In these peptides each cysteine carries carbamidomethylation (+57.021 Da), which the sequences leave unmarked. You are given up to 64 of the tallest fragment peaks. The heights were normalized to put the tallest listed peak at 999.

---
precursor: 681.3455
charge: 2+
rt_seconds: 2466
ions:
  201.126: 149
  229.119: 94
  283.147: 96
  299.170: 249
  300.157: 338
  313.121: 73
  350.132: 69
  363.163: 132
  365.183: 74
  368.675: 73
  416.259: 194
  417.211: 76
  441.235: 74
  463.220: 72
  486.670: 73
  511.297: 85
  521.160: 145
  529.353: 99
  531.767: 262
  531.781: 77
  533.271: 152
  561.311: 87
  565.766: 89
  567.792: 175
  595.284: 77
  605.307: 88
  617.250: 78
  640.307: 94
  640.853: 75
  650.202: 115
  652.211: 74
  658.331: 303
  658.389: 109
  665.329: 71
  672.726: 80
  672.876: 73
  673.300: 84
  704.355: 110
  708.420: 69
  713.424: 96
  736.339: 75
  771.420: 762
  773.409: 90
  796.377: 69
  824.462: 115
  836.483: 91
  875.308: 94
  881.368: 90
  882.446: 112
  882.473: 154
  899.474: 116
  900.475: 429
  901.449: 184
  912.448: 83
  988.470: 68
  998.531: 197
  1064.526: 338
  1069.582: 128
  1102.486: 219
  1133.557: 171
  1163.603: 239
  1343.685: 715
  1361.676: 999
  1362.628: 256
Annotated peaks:
m/z 511.297: y4
m/z 658.331: y5
m/z 771.420: y6
m/z 899.474: y7
m/z 531.767: y8++
m/z 1133.557: y9
m/z 229.119: b2
m/z 300.157: b3
m/z 463.220: b4
m/z 704.355: b6
m/z 988.470: b8
m/z 1102.486: b9
m/z 882.446: y7-NH3
m/z 1069.582: y9-CH4SO
m/z 201.126: a2
m/z 1361.676: precursor
m/z 363.163: int AYQ
Possible peptides:
1. DIAYQLM(+15.99)HNIK (almost certain)
PTMs: oxidation on M7
Chemical formula: C60H96N16O18S
Intensity explained: 40%
Bond coverage: 8 of 10
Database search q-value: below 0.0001
Taxon: Bos taurus
Order taken from the database: D1-I2, I10-K11
Likely also present: QAVYENELVAAR, 2+, precursor 681.85. Ions: b3 299.170, y4 416.259, y6 658.389, y10 1163.603

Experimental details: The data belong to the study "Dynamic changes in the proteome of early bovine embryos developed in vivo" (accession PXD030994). The sample was sourced from Bos taurus. Protease used: trypsin. Mass spectrometer: timsTOF Pro.